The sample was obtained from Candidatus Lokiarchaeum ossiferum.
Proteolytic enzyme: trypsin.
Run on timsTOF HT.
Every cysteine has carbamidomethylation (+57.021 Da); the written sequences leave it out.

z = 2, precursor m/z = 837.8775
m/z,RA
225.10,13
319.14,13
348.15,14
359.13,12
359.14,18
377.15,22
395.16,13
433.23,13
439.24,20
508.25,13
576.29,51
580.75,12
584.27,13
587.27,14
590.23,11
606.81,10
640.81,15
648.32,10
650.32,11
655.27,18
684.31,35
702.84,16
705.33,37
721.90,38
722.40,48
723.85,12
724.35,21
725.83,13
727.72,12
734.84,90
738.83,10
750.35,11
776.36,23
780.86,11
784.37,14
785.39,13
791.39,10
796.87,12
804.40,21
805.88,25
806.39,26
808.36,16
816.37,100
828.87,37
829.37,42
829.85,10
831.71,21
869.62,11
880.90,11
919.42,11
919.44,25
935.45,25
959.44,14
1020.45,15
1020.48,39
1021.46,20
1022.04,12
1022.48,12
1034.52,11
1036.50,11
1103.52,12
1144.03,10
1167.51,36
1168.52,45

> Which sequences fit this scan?
(carb)-YTSIM(ox)TDVEHYTR
P(correct): 85%

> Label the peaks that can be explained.
y12^2 734.84, y4 576.29, y9 iso1 1168.52, p-17^2 829.37, y8 1020.48, p-18^2 828.87, y5 705.33, y9 1167.51, y11^2 684.31, p-64^2 805.88, b3-18 377.15, y6 804.40, y3 439.24, b5 655.27, y10^2 640.81, y12-18^2 725.83, b4 508.25, b3 395.16, y7 919.42